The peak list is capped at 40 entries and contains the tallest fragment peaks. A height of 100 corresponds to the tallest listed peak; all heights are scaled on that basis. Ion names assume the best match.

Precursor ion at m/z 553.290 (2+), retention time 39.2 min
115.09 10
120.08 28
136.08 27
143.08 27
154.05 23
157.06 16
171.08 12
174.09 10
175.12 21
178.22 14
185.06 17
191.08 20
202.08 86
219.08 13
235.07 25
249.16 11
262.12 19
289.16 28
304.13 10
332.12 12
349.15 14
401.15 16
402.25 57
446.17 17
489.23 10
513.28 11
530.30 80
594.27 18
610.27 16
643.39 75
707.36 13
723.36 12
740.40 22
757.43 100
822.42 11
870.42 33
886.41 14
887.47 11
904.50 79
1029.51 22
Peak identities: F immonium = 120.08, a2 = 174.09, y1 = 175.12, b2-NH3 = 185.06, b2 = 202.08, internal-NF = 262.12, y2 = 289.16, b3-NH3 = 332.12, b3 = 349.15, y3 = 402.25, b4-NH3 = 446.17, y4-NH3 = 513.28, y4 = 530.30, y5 = 643.39, y6-NH3 = 740.40, y6 = 757.43, y7-NH3 = 887.47, y7 = 904.50
Call: SNFNLQLNR
Est. probability: 99%
Calculated mass: 1104.5676 Da | Share of listed intensity explained: 65% | Bonds covered: 7 of 8 | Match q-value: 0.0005 | Neutral mass: 1104.565 Da | Residues the ladder does not order: S1-N2

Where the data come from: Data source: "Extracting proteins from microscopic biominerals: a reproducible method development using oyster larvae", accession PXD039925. Organism: Magallana hongkongensis. Sample details: material: larval shell; time: larva. The digestion used trypsin. Spectra from Orbitrap Fusion Lumos, fragmentation method HCD.